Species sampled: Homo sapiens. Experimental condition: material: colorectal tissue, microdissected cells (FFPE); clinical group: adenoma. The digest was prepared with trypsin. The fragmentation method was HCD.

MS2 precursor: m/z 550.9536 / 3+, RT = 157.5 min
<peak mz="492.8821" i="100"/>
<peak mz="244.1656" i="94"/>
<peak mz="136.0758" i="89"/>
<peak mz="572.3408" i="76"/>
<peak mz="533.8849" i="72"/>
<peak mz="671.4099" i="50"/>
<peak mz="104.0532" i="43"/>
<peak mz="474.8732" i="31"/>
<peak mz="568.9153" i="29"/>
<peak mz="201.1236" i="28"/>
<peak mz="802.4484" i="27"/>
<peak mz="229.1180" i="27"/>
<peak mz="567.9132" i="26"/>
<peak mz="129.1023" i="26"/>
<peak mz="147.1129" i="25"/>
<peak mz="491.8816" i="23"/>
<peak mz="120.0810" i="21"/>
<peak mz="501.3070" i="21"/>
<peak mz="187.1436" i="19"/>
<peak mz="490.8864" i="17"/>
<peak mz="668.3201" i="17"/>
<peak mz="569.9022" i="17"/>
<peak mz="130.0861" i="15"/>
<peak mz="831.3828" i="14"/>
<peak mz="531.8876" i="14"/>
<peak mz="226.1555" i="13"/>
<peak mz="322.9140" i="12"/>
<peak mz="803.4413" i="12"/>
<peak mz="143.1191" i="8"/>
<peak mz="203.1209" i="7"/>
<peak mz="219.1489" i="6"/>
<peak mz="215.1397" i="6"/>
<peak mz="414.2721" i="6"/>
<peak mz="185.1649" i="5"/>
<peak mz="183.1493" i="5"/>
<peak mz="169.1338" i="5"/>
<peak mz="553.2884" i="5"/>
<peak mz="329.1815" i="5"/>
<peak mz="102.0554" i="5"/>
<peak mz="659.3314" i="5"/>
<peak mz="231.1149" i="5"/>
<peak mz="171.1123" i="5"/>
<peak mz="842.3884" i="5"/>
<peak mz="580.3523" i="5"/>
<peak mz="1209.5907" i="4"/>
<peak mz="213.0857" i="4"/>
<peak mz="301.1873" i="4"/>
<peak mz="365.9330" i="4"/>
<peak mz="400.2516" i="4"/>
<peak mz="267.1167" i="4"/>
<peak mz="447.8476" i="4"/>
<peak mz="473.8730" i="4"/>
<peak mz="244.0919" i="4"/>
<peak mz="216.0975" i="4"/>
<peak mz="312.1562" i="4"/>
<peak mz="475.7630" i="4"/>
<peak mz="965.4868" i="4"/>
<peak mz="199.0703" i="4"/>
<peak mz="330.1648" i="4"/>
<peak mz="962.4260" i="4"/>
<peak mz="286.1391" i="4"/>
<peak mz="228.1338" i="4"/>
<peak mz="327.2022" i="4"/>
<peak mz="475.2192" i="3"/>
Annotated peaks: 102.0554 (Imm-E) | 104.0532 (Imm-M) | 129.1023 (y1-H2O) | 130.0861 (y1-NH3) | 136.0758 (Imm-Y) | 143.1191 (internal IG-CO) | 147.1129 (y1) | 171.1123 (internal IG) | 187.1436 (internal TI-CO) | 201.1236 (a2) | 203.1209 (internal MV-CO) | 215.1397 (internal TI) | 216.0975 (internal ASG) | 226.1555 (y2-H2O) | 229.1180 (b2) | 231.1149 (internal MV) | 244.0919 (internal GDA) | 244.1656 (y2) | 286.1391 (internal IGD) | 312.1562 (b3-H2O) | 327.2022 (y7-H2O^2) | 329.1815 (internal ASGL) | 330.1648 (b3) | 414.2721 (y4) | 501.3070 (y5) | 572.3408 (y6) | 668.3201 (b7-H2O) | 671.4099 (y7) | 802.4484 (y8) | 831.3828 (b8-H2O) | 962.4260 (b9-H2O)
Peptide call: VETIGDAYMVASGLPK (very strong, 99%)
Precursor mass error: +3.3 ppm
Cleavages seen: 9 of 15
Neutral mass: 1649.839 Da
Order not shown by the fragments: V1-E2, I4-Y8, G13-L14